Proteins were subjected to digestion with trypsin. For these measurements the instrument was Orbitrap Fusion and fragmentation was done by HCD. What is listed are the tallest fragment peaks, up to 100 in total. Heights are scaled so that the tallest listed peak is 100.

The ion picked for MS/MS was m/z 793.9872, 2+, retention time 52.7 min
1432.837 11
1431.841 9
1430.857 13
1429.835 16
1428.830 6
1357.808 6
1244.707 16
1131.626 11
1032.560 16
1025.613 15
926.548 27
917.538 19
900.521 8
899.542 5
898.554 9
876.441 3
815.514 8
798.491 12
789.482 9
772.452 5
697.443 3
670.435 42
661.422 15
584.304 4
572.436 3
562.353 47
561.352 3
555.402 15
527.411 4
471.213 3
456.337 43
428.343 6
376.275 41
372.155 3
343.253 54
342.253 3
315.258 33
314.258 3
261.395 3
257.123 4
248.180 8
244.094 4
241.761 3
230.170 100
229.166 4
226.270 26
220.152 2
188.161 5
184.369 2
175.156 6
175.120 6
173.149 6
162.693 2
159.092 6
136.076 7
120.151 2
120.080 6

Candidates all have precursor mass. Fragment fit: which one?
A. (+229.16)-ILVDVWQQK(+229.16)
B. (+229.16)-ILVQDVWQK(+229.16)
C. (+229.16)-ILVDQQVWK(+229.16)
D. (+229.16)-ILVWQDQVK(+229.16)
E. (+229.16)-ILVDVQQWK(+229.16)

Result: C, (+229.16)-ILVDQQVWK(+229.16).

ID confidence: almost certain
Fragment matches:
imm W 159.09
tag ion 230.17
int DQ 244.09
int QQ 257.12
a1 315.26
b1 343.25
y1 376.28
a2 428.34
b2 456.34
a3 527.41
b3 555.40
y2 562.35
y3 661.42
b4 670.44
y4-NH3 772.45
y4 789.48
b5 798.49
a6 898.55
y5-NH3 900.52
y5 917.54
b6 926.55
b7 1025.61
y6 1032.56
y7 1131.63
y8 1244.71